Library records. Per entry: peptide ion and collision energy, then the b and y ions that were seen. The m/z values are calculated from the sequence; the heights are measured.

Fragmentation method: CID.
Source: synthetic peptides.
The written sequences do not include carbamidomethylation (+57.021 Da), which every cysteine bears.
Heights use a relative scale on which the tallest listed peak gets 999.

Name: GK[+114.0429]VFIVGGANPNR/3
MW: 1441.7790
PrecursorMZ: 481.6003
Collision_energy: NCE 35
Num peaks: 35
175.119 20 y1
193.611 70 y3 2+
250.632 110 y4 2+
286.151 50 y5 2+
289.162 30 y2
300.167 130 b2
314.662 180 y6 2+
330.197 40 b5 2+
343.172 719 y7 2+
379.732 609 b6 2+
386.215 999 y3
392.707 609 y8 2+
399.235 170 b3
408.242 370 b7 2+
436.753 190 b8 2+
449.249 90 y9 2+
472.272 669 b9 2+
500.258 619 y4
522.783 90 y10 2+
529.293 819 b10 2+
546.303 100 b4
571.295 150 y5
572.317 90 y11 2+
577.819 30 b11 2+
628.316 310 y6
634.841 20 b12 2+
659.388 599 b5
685.338 679 y7
693.386 10 y12 2+
758.456 420 b6
784.406 30 y8
815.477 120 b7
872.499 50 b8
943.536 40 b9
1057.579 20 b10

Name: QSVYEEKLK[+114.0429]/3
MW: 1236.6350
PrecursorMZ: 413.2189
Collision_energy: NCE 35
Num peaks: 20
187.624 20 y2 2+
216.098 50 b2
251.671 170 y3 2+
261.156 360 y1
315.166 70 b3
316.192 150 y4 2+
374.240 210 y2
380.714 240 y5 2+
432.709 20 b7 2+
462.245 999 y6 2+
478.230 60 b4
489.251 120 b8 2+
502.335 180 y3
511.779 200 y7 2+
555.295 60 y8 2+
607.272 60 b5
631.377 260 y4
736.315 20 b6
760.420 80 y5
923.483 10 y6

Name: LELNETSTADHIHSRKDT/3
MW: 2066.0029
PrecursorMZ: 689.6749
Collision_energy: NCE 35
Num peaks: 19
243.134 150 b2
356.218 30 b3
363.187 50 y3
470.261 20 b4
554.778 20 y9 2+
590.297 20 y10 2+
599.304 40 b5
606.321 10 y5
640.821 40 y11 2+
662.823 90 b12 2+
731.352 20 b13 2+
734.861 220 y13 2+
787.383 10 b7
799.382 150 y14 2+
856.464 340 y7
912.945 999 y16 2+
916.966 20 b16 2+
974.480 10 b17 2+
977.467 90 y17 2+

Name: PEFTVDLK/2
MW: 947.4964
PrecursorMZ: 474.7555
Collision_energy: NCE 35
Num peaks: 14
147.113 80 y1
227.103 330 b2
260.197 929 y2
288.174 40 y5 2+
361.708 90 y6 2+
374.171 170 b3
375.224 170 y3
426.229 70 y7 2+
574.287 160 b5
575.340 270 y5
689.314 999 b6
722.408 849 y6
802.398 40 b7
851.451 210 y7

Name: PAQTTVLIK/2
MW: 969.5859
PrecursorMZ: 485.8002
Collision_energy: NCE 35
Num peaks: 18
147.113 50 y1
169.097 190 b2
260.197 70 y2
287.202 30 y5 2+
297.156 230 b3
373.281 130 y3
398.203 70 b4
401.755 60 y7 2+
437.274 50 y8 2+
472.349 90 y4
499.251 20 b5
573.397 150 y5
598.320 70 b6
674.445 579 y6
711.404 140 b7
802.503 999 y7
824.488 90 b8
873.540 350 y8

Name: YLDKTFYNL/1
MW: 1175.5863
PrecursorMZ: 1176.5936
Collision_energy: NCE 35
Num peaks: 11
392.182 40 b3
409.208 20 y3
520.277 150 b4
621.324 240 b5
657.324 40 y5
768.393 440 b6
785.419 270 y6
900.446 180 y7
931.456 999 b7
1013.530 20 y8
1045.499 390 b8